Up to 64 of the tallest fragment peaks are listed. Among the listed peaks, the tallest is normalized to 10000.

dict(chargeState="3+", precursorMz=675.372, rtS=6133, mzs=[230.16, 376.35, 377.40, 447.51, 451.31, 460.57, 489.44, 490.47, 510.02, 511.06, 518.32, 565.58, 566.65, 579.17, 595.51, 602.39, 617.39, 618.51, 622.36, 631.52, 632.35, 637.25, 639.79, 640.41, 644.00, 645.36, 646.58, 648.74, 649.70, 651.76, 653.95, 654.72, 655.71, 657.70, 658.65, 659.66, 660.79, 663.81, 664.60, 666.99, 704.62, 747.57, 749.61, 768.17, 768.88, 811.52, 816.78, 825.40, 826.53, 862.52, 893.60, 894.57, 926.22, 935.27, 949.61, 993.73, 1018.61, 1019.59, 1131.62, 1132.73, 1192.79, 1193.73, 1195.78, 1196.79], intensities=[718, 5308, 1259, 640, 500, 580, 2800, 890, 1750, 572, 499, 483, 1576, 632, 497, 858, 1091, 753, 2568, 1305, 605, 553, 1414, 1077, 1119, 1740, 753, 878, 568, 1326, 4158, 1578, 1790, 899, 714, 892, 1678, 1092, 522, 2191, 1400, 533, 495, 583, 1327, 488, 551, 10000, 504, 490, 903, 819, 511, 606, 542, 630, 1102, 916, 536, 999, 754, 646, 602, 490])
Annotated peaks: 376.35 [y1], 489.44 [y2], 617.39 [y3], 893.60 [y5], 447.51 [y5^2], 1018.61 [b8], 510.02 [b8^2], 1131.62 [b9], 566.65 [b9^2], 639.79 [b10^2], 704.62 [b11^2], 768.88 [b12^2], 825.40 [b13^2], 451.31 [b7-H2O^2], 377.40 [y1+i], 490.47 [y2+i]
Putative IDs:
#1 [TMT6plex]-ETEATSAVLM[Oxidation]EQIK[TMT6plex] (99%)
Molecular formula: C81[13C]8H152N18[15N]2O30S; Measured neutral mass: 2023.094 Da; Residues whose order the peaks leave open: E1-V8

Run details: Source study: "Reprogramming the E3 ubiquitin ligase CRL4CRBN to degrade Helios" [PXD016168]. Organism(s): Homo sapiens. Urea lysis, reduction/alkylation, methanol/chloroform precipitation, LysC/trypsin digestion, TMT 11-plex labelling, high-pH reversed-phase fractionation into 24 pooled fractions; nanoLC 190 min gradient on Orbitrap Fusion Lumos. The sample: run type: fraction series; strain: Jurkat; material: cells; health: T-cell acute lymphoblastic leukemia cell line; time: 4 hours; tmt channels: vehicle (DMSO) x3, ALV1 1 µM, ALV2 1 µM; fraction: 19. Protease: trypsin. Acquisition: CID on Orbitrap Fusion Lumos. The fragment scans are low resolution (about ±0.5 m/z).